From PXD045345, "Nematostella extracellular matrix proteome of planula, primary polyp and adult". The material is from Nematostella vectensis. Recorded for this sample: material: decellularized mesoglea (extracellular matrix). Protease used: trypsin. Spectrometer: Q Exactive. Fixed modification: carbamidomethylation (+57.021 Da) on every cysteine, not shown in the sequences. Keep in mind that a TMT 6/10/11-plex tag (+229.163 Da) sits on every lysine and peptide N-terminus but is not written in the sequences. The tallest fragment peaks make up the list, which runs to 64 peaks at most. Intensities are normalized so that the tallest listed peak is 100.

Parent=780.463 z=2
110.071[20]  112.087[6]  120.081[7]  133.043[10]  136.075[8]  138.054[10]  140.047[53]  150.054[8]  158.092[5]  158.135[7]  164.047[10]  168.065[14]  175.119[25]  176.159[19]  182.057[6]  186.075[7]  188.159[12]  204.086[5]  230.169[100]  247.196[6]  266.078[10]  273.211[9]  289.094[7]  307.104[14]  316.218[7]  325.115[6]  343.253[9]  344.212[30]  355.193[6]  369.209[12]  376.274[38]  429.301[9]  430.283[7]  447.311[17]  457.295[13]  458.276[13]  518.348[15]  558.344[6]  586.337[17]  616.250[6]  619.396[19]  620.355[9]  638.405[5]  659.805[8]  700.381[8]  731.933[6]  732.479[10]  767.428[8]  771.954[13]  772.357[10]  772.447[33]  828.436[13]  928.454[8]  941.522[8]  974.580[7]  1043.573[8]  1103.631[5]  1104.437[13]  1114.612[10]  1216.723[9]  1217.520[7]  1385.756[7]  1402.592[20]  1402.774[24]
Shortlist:
  DLQNQLTAAK (prob. 0.98)
Mods: only the fixed ones
Calculated monoisotopic mass: 1558.9085 Da
Explained intensity: 33%
From protein: Dynactin subunit 1 (NEMVEDRAFT_v1g81224, A7RGS4)
Residues: 196-205
Measured neutral mass: 1558.911 Da
Peaks accounted for: 376.27: y1, 447.31: y2, 518.35: y3, 619.40: y4, 732.48: y5, 974.58: y7, 458.28: b2, 586.34: b3, 700.38: b4, 828.44: b5, 941.52: b6, 429.30: y2-H2O, 430.28: a2, 558.34: a3, 230.17: cleaved tag